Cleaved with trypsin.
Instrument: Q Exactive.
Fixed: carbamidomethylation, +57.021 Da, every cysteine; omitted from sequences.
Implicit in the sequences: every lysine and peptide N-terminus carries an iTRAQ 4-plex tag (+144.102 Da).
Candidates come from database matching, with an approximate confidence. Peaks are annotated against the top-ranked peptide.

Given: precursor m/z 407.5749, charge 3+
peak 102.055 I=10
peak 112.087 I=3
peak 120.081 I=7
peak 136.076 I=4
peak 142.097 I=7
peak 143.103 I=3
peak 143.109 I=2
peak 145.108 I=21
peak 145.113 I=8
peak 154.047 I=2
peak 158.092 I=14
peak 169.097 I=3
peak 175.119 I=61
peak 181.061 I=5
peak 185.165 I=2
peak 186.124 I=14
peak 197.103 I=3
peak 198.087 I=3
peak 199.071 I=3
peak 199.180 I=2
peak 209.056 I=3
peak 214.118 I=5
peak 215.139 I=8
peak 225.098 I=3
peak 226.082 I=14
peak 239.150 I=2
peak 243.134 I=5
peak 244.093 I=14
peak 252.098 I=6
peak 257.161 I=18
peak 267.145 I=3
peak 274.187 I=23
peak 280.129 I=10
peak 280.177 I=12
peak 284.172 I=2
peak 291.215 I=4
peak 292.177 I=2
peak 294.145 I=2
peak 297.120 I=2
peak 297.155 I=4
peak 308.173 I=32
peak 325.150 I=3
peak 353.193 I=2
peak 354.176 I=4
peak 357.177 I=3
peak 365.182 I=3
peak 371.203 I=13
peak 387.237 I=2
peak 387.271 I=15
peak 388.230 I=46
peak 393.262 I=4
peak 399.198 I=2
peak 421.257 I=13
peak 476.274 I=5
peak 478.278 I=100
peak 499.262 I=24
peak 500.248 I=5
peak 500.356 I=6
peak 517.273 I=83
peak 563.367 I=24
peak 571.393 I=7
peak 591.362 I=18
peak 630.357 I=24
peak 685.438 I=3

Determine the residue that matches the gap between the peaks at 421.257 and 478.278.
That is a gap of 57.021, so it matches glycine (G) (residue mass 57.021).

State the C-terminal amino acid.
Arginine [R].

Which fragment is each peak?
b3 (478.278), y4 (517.273), y1 (175.119), y3 (388.230), b1 (308.173), a4 (563.367), y5 (630.357), y4-H2O (499.262), y2 (274.187), intact tag (145.108), b4 (591.362), y2-NH3 (257.161), internal-EN-H2O (226.082), internal-NV-CO (186.124), y1-NH3 (158.092), internal-EN (244.093), y3-NH3 (371.203), b2 (421.257), a1 (280.177), imm E (102.055), internal-LE-CO (215.139), internal-LE (243.134), y4-NH3 (500.248), internal-NV (214.118), imm Y (136.076), a2 (393.262), internal-LEN (357.177), imm R-NH3 (112.087)

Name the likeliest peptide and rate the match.
YLGLLENVR (99%)

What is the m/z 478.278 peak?
For m/z 478.278, the assignment is b3: the first 3 residues (YLG), charge 1+.

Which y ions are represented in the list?
y1, y2, y3, y4 and y5.

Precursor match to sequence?
Computed m/z 407.5755, giving -1.5 ppm error.

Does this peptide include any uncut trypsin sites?
No.